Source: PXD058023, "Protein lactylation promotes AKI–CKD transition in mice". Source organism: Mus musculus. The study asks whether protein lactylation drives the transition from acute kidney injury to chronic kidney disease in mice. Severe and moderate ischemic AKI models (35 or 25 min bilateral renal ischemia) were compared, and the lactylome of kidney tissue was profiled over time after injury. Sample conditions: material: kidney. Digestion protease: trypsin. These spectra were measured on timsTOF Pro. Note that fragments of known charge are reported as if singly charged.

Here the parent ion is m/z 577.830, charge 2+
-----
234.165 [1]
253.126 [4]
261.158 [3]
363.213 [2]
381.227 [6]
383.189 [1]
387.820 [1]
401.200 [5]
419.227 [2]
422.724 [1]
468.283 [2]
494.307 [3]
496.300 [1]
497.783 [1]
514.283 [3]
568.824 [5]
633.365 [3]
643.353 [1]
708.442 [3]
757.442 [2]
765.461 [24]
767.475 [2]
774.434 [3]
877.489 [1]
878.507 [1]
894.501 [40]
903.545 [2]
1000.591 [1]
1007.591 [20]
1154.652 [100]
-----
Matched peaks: 253.13 = y2 +PH, 381.23 = y3 +K, 494.31 = y4 +I, 708.44 = y5 +K[hydroxyisobutyryl], 765.46 = y6 +G, 894.50 = y7 +E, 1007.59 = y8 +L, 261.16 = b2 +FL, 774.43 = b6, 363.21 = y3-H2O, 877.49 = y7-NH3, 643.35 = b5-H2O, 568.82 = precursor-H2O 2+, 1154.65 = precursor, 383.19 = int. EGK[hydroxyisobutyryl]-H2O, 401.20 = int. EGK[hydroxyisobutyryl], 514.28 = int. LEGK[hydroxyisobutyryl]
Peptide call: FLEGK[hydroxyisobutyryl]IKPH - strong
Elemental formula: C55H87N13O14; Bonds covered: 7 of 8; Peptide ends: one end was not made by the enzyme; Order not shown by the fragments: P8-H9